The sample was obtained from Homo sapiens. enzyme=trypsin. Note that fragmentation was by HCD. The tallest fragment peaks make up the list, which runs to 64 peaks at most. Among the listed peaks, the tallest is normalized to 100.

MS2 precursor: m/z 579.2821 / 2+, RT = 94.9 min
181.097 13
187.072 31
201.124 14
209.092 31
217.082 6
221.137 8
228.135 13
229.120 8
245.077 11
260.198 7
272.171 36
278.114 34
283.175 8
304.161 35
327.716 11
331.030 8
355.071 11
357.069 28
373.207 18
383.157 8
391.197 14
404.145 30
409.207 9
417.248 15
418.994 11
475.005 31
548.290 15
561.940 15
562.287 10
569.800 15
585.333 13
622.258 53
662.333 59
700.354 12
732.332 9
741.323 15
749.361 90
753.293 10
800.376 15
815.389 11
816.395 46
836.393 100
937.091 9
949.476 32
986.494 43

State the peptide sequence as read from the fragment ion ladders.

The precursor appears at m/z 579.2821 with charge 2+; its neutral mass is 1156.550 Da.

y-ion ladder, read starting at the C-terminus, from H2O plus a proton (19.018):
y2 304.161: +285.143 = a gap that could be E + R, or V + W
y3 417.248: +113.087 = L/I
y4 548.290: +131.042 = M
y5 662.333: +114.043 = N
y6 749.361: +87.028 = S
y7 836.393: +87.032 = S
y8 949.476: +113.083 = L/I
End of the y ladder to MH+: 208.08 = a gap that could be A + H

b ions read from the N-terminal end; the starting point is a proton (1.007):
b2 209.092: +208.085 = a gap that could be A + H
b4 409.207: +200.115 = a gap that could be L/I + S, or T + V
b(n) 741.323: +332.116 = residues left unassigned
Last b -> MH+ - H2O (whole peptide): 398.22 = residues left unassigned

What the steps support is (208.085 Da)LSSNML(285.143 Da); they leave the rest open. Any L could be I.

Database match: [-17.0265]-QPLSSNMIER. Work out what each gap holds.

- [-17.0265]-QP: calculated 208.085, observed 208.085
- ER: calculated 285.144, observed 285.143
Its calculated mass is 1156.555 Da, and the precursor gives 1156.550.

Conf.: 0.90
Peak assignments: 181.097 a2; 201.124 LS internal; 209.092 b2; 304.161 y2; 391.197 b4-H2O; 409.207 b4; 417.248 y3; 548.290 y4; 662.333 y5; 732.332 y6-NH3; 741.323 b7; 749.361 y6; 836.393 y7; 949.476 y8